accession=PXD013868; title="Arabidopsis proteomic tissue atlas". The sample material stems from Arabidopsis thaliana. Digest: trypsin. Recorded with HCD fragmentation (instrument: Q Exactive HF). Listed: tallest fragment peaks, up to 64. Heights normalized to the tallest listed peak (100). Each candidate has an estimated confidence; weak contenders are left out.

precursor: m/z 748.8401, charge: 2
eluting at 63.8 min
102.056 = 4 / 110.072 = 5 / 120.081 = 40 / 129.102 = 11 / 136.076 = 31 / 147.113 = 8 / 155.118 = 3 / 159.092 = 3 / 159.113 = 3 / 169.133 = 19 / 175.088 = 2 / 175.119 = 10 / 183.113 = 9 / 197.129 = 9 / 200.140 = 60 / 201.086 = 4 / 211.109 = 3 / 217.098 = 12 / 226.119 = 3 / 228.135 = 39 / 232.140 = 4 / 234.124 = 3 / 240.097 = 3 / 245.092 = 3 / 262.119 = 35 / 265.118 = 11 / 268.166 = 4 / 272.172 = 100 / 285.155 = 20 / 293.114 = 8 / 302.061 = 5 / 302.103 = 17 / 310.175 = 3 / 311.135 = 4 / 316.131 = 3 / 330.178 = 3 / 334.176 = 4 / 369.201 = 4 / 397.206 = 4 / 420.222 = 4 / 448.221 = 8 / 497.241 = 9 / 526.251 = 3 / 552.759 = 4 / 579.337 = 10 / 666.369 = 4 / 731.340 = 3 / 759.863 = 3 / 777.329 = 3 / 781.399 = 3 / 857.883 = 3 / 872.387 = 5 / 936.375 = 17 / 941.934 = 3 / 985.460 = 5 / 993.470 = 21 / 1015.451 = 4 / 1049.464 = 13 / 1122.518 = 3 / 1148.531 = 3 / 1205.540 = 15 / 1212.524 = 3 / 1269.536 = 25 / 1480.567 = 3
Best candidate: NLGYINDM[+15.9949]SYYK [98%]
Mods: oxidation on M8 | Bonds covered: 6 of 11 | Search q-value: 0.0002
Labelled peaks:
102.056 = 4 unknown / 110.072 = 5 unknown / 120.081 = 40 unknown / 129.102 = 11 y1-H2O / 136.076 = 31 imm Y / 147.113 = 8 y1 / 155.118 = 3 unknown / 159.092 = 3 unknown / 159.113 = 3 unknown / 169.133 = 19 unknown / 175.088 = 2 unknown / 175.119 = 10 unknown / 183.113 = 9 unknown / 197.129 = 9 unknown / 200.140 = 60 a2 / 201.086 = 4 unknown / 211.109 = 3 b2-NH3 / 217.098 = 12 unknown / 226.119 = 3 unknown / 228.135 = 39 b2 / 232.140 = 4 unknown / 234.124 = 3 unknown / 240.097 = 3 unknown / 245.092 = 3 unknown / 262.119 = 35 unknown / 265.118 = 11 unknown / 268.166 = 4 unknown / 272.172 = 100 unknown / 285.155 = 20 b3 / 293.114 = 8 unknown / 302.061 = 5 unknown / 302.103 = 17 unknown / 310.175 = 3 y2 / 311.135 = 4 unknown / 316.131 = 3 unknown / 330.178 = 3 unknown / 334.176 = 4 LGY internal / 369.201 = 4 unknown / 397.206 = 4 unknown / 420.222 = 4 a4 / 448.221 = 8 b4 / 497.241 = 9 unknown / 526.251 = 3 unknown / 552.759 = 4 unknown / 579.337 = 10 unknown / 666.369 = 4 unknown / 731.340 = 3 unknown / 759.863 = 3 unknown / 777.329 = 3 unknown / 781.399 = 3 unknown / 857.883 = 3 unknown / 872.387 = 5 unknown / 936.375 = 17 y7 / 941.934 = 3 unknown / 985.460 = 5 y8-CH4SO / 993.470 = 21 unknown / 1015.451 = 4 unknown / 1049.464 = 13 y8 / 1122.518 = 3 unknown / 1148.531 = 3 y9-CH4SO / 1205.540 = 15 y10-CH4SO / 1212.524 = 3 y9 / 1269.536 = 25 y10 / 1480.567 = 3 unknown